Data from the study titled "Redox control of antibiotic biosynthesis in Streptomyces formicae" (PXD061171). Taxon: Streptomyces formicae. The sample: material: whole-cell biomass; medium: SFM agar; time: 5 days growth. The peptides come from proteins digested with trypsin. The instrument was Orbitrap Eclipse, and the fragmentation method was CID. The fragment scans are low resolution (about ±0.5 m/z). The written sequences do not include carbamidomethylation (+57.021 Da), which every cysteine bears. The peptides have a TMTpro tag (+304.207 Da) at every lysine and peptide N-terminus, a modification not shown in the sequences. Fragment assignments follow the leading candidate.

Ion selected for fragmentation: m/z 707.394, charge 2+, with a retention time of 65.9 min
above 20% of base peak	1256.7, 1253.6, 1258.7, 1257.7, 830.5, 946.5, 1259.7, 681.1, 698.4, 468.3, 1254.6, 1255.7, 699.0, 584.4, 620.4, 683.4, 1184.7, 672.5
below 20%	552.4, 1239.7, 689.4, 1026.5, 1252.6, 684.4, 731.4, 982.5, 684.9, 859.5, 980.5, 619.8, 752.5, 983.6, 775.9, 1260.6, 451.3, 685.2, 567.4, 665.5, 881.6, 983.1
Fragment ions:
ion	m/z
y_5	584.4
y_6 +F	731.4
y_7 +Q	859.5
y_8 +S	946.5
b_1 +Y	468.3
b_3 +SQ	683.4
b_4 +F	830.5
b_6 +PV	1026.5
b_8 +NV	1239.7
y_5-17	567.4
b_3-18	665.5
precursor-18(2+)	698.4
ID: YSQFPVNVR
Match confidence: almost certain, 99%
Competing matches: none
Mods: only the fixed ones
Formula: C59[13C]7H101N15[15N]2O17
Calculated monoisotopic mass: 1412.7737 Da
Intensity explained: 29%
Bond coverage: 6 of 8
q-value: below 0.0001
Species: Streptomyces formicae
Neutral mass: 1412.773 Da
Residues whose order the peaks leave open: P5-V6, N7-V8